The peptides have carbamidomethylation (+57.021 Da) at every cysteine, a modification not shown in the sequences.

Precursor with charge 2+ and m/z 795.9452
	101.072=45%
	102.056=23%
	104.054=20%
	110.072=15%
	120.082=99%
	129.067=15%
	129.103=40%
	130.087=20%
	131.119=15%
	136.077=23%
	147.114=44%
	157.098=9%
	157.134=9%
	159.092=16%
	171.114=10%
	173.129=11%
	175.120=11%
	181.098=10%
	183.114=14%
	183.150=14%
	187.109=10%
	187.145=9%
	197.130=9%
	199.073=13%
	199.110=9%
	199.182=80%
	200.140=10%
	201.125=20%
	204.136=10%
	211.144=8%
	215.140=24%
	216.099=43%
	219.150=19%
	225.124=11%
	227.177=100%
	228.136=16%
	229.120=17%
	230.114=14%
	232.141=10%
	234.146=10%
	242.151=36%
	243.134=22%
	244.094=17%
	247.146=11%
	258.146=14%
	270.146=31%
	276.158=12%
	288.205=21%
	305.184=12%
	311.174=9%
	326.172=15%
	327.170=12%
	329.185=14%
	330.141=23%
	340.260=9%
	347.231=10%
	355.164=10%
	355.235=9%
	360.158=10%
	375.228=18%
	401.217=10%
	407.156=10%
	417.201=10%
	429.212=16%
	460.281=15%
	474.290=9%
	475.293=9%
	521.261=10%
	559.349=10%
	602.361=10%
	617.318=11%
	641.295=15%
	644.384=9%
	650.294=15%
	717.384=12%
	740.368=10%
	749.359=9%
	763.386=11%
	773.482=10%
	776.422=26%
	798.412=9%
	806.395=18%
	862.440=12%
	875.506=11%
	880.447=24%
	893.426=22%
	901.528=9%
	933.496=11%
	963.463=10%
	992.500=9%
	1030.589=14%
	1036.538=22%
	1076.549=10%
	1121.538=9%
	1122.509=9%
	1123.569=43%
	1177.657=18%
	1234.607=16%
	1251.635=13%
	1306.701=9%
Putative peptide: LLIQSGVYDQVVEK
Reliability: 99%
Runners-up: n/a
Monoisotopic mass: 1589.8665 Da; Mass error: +5.9 ppm; Explained intensity: 36%; Backbone bonds with an ion: 11 of 13; From protein: Aldehyde dehydrogenase (NAD(P)(+)) (ALD5, A0A1D8PGT5); Residues the ladder does not order: G6-V7
What each peak is: 227.177 (b2), 199.182 (a2), 101.072 (Q immonium), 147.114 (y1), 1123.569 (y10), 129.103 (y1-H2O), 880.447 (y7), 102.056 (E immonium), 136.077 (Y immonium), 1036.538 (y9), 130.087 (y1-NH3), 375.228 (y3), 1234.607 (y11-NH3), 258.146 (y2-H2O), 329.185 (internal IQS), 1251.635 (y11), 717.384 (y6), 276.158 (y2), 862.440 (y7-H2O), 617.318 (y11-H2O^2), 602.361 (y5), 407.156 (internal YDQ), 474.290 (y4), 340.260 (b3), 355.235 (internal LIQ), 311.174 (internal IQS-H2O)

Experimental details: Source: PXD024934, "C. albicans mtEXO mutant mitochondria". Taxonomy: Candida albicans. Recorded for this sample: material: isolated mitochondria; extract: FASP trypsin digest. The enzyme used for digestion was trypsin. Fragmentation by HCD; spectra measured on LTQ Orbitrap Elite.